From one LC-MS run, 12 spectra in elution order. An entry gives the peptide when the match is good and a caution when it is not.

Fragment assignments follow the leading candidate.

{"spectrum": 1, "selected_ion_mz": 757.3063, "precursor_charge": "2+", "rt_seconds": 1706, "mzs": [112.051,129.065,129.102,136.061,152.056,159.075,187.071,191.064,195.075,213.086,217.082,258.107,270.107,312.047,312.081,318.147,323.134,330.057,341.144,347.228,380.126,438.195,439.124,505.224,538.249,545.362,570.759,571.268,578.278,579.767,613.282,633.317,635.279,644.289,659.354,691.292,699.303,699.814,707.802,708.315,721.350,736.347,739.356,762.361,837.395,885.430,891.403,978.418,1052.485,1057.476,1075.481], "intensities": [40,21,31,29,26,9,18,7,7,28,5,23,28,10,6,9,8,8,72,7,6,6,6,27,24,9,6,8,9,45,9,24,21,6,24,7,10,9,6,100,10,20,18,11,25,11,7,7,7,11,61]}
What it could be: no confident match

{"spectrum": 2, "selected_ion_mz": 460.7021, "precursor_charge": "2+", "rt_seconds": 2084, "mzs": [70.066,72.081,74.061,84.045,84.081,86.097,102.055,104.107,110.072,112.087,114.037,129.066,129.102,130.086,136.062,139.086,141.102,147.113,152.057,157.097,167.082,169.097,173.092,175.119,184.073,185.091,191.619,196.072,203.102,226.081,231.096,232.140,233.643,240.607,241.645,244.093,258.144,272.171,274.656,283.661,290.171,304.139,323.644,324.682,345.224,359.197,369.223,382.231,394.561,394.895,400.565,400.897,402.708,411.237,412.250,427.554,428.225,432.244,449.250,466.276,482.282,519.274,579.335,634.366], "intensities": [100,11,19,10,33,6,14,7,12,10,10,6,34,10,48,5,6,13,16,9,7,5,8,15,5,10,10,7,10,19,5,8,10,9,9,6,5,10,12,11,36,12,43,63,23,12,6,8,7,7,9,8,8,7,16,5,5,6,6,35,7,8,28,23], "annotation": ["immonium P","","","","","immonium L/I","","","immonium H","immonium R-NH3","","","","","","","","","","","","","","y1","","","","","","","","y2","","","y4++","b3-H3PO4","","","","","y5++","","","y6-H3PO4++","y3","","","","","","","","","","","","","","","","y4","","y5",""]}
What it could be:
- SSS[+79.9663]PHLGR (85%)
- other (15%)

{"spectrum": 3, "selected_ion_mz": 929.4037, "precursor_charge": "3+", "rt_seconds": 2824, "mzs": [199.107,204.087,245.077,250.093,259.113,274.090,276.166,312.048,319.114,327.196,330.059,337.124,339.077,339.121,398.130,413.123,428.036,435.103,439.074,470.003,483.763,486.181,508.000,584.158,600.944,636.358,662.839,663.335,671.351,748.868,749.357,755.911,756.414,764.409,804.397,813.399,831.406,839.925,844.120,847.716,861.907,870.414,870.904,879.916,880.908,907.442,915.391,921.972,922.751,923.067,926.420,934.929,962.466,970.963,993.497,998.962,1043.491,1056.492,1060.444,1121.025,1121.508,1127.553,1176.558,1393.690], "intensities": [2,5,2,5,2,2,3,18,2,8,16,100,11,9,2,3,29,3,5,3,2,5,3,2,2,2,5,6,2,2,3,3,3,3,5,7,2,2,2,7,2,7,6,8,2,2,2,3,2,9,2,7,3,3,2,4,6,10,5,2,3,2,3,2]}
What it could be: no confident match

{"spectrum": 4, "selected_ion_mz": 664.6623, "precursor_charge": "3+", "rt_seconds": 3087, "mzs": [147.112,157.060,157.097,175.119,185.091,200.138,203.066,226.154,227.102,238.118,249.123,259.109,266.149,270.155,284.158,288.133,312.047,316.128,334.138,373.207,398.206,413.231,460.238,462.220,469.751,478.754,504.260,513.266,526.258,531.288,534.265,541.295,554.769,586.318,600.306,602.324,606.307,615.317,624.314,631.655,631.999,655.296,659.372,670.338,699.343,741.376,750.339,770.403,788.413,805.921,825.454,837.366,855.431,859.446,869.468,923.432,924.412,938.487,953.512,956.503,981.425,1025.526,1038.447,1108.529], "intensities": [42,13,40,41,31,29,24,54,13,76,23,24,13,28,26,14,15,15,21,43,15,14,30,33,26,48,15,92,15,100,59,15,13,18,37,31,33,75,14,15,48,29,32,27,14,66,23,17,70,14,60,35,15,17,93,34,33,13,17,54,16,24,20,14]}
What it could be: not identified

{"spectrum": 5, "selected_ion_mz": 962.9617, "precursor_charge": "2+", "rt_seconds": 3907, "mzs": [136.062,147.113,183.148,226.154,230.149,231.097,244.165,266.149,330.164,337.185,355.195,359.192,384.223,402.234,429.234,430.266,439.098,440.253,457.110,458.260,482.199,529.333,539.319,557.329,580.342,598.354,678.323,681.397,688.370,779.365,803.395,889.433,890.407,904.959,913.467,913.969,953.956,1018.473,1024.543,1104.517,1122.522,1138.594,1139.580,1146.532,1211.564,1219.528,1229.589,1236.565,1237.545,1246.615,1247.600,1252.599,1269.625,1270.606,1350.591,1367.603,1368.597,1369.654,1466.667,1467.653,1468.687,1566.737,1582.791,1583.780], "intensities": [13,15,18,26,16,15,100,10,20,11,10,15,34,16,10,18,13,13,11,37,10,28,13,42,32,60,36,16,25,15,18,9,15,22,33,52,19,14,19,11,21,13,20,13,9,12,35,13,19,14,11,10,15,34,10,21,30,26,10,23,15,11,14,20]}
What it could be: unidentified

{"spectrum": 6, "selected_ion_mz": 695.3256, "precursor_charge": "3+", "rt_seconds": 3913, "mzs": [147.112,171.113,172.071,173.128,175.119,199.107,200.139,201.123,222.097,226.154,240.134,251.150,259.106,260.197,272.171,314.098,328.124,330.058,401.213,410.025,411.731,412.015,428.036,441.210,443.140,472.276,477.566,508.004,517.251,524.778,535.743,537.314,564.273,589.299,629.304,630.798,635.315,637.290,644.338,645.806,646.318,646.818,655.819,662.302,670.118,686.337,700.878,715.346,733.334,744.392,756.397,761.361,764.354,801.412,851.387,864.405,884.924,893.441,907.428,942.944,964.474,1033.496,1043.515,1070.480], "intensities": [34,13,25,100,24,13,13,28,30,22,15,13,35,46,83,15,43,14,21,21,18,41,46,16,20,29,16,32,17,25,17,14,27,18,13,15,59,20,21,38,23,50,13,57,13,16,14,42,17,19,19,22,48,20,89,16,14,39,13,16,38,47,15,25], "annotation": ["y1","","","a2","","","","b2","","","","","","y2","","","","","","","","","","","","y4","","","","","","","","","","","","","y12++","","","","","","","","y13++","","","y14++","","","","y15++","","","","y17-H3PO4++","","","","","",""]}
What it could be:
- TVS[+79.9663]DNSLSNSRGEGKPDLK (90%)

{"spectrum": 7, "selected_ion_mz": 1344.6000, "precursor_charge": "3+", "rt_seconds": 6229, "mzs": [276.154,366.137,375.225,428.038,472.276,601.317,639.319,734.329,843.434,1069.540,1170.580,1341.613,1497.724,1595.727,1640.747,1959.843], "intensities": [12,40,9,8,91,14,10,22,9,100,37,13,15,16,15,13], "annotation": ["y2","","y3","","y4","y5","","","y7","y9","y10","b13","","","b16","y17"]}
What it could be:
- ETEVTKGPAESPDEGITTTEGEGEC[+57.0215]EQTPEELEPVEK (90%)

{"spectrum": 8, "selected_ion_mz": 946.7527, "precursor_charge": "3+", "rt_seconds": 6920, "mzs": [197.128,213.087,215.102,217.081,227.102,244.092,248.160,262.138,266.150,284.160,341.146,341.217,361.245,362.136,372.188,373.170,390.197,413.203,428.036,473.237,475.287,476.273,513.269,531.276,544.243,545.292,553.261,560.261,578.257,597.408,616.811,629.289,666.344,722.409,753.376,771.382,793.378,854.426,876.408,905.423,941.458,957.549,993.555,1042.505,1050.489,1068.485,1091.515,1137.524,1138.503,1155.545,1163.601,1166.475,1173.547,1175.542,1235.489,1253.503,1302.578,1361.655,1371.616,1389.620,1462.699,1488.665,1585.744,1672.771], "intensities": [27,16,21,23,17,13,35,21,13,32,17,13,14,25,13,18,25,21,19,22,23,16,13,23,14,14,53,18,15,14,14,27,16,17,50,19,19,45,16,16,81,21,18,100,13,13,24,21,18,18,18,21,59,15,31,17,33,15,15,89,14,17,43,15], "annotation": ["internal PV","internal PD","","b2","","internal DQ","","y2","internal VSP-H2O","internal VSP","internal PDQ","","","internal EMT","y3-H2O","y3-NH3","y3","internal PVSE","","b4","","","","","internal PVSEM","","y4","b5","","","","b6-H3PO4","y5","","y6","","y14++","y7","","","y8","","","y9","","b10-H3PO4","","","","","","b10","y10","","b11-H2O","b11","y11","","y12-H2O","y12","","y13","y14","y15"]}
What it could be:
- SEKQSS[+79.9663]PDQVSPVSEMTSTSLYQDK (90%)
- SEKQS[+79.9663]SPDQVSPVSEMTSTSLYQDK (5%)
Too few site-determining ions to place the modification firmly.

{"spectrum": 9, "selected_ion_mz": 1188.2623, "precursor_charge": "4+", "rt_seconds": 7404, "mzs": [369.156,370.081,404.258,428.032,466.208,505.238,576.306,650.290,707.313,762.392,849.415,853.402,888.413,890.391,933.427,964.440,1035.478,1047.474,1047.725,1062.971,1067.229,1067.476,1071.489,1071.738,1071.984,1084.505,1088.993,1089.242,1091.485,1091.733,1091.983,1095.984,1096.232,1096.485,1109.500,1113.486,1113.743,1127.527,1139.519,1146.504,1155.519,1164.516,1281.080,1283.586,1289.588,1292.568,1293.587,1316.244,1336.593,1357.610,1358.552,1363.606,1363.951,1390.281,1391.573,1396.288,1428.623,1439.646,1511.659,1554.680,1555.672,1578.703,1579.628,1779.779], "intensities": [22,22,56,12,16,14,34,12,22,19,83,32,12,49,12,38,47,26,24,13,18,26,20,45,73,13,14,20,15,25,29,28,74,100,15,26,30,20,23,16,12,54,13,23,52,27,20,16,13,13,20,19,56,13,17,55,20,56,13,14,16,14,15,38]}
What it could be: unknown

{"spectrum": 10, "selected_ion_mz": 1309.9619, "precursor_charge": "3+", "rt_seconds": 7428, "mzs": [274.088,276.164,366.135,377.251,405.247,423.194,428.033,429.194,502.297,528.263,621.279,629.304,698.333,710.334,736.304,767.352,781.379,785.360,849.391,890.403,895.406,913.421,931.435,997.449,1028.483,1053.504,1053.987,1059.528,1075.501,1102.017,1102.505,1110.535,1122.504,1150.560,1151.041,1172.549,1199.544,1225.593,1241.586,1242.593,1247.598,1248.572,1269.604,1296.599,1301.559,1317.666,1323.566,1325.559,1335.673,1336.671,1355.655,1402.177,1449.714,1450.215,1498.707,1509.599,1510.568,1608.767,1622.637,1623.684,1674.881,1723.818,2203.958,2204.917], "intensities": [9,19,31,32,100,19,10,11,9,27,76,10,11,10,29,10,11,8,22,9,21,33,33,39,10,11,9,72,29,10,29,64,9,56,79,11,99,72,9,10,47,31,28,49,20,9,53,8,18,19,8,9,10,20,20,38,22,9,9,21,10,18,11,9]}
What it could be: no confident match

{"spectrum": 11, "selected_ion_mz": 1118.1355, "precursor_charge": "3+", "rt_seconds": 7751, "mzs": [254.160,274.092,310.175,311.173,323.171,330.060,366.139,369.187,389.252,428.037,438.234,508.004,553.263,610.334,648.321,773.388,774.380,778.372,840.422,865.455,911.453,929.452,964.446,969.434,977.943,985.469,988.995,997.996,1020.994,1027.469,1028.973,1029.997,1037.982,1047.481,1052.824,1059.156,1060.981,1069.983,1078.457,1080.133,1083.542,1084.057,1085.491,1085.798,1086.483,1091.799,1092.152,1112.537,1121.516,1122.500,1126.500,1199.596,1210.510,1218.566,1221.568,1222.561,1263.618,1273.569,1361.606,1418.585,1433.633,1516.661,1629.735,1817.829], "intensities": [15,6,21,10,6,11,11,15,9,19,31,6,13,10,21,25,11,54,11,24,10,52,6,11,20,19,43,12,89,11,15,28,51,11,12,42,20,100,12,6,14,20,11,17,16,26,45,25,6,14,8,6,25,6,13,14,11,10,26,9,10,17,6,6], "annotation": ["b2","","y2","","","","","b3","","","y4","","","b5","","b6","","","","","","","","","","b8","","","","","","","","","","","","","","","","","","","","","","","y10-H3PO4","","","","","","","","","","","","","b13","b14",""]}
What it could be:
- RPDIQYPDATDEDITS[+79.9663]HVES[+79.9663]EELNGAYK (60%)
- RPDIQYPDATDEDIT[+79.9663]SHVES[+79.9663]EELNGAYK (15%)
- RPDIQYPDATDEDIT[+79.9663]S[+79.9663]HVESEELNGAYK (10%)
- other (15%)
Too few site-determining ions to place the modification firmly.

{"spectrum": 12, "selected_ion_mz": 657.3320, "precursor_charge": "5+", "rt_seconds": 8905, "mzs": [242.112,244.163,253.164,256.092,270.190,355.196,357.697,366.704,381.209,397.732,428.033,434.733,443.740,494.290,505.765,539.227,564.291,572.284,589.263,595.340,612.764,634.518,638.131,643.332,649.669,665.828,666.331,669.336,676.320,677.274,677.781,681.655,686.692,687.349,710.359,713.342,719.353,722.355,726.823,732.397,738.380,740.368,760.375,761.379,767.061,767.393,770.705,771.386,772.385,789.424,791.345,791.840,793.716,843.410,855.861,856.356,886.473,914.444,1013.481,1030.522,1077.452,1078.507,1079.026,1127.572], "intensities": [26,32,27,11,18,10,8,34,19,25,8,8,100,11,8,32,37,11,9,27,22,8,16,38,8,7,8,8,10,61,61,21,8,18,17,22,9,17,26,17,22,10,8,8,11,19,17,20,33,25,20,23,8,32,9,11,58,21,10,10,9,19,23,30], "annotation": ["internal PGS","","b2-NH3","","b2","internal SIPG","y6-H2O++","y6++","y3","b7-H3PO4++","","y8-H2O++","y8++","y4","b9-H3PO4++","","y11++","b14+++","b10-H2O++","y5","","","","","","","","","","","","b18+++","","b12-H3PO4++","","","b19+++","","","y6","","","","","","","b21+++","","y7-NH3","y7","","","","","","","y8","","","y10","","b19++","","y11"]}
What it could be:
- LRPTRTS[+79.9663]SESIYSRPGSSIPGSPGHTIYAK (40%)
- LRPT[+79.9663]RTSSESIYSRPGSSIPGSPGHTIYAK (20%)
- LRPTRT[+79.9663]SSESIYSRPGSSIPGSPGHTIYAK (15%)
- LRPTRTSS[+79.9663]ESIYSRPGSSIPGSPGHTIYAK (10%)
Too few site-determining ions to place the modification firmly.

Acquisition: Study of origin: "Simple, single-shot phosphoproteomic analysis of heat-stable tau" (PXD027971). Organisms in this study: Macaca mulatta and Rattus norvegicus. Experimental condition: material: dorsolateral prefrontal cortex; time: 28.6 years of age; age group: aged; extract: heat-stable fraction, TiO2 phosphopeptide enrichment. Peptides were generated by digestion with trypsin. Mass spectrometer used: Q Exactive.